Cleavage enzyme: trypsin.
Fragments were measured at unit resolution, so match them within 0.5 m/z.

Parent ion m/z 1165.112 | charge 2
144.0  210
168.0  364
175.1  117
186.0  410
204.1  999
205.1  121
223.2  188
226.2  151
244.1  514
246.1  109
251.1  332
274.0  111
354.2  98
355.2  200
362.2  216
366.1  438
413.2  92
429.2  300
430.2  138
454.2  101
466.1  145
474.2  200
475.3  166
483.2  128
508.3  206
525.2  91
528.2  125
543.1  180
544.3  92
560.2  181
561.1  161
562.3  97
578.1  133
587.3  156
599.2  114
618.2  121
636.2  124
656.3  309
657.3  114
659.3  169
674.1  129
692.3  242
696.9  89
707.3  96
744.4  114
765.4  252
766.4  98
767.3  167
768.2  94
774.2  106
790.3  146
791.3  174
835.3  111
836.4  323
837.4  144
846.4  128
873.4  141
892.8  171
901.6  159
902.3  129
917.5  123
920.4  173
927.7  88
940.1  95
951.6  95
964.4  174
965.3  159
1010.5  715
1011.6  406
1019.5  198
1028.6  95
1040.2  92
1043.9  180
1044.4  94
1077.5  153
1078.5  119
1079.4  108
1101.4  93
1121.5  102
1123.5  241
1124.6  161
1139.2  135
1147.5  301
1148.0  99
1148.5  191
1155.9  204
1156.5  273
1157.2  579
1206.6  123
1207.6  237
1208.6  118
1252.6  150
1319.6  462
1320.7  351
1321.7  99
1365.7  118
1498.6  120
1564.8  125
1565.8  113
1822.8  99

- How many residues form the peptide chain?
  It has 20 residues.

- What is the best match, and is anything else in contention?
  HLEKQEAQLELPEQQVGQPK 0.99

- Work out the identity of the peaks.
  244.1 = y2, 429.2 = y4, 528.2 = y5, 656.3 = y6, 1010.5 = y9, 1123.5 = y10, 1252.6 = y11, 1365.7 = y12, 1564.8 = y14, 1040.2 = y18^2, 251.1 = b2, 508.3 = b4, 636.2 = b5, 765.4 = b6, 836.4 = b7, 964.4 = b8, 1077.5 = b9, 1206.6 = b10, 1319.6 = b11, 901.6 = b15^2, 226.2 = y2-18, 354.2 = y3-18, 355.2 = y3-17, 362.2 = b3-18, 223.2 = a2, 1155.9 = parent-18^2, 657.3 = y6+i, 837.4 = b7+i, 1011.6 = y9+i, 1078.5 = b9+i, 1124.6 = y10+i, 1320.7 = b11+i, 1565.8 = y14+i

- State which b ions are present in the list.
  b2, b4, b5, b6, b7, b8, b9, b10, b11 and b15.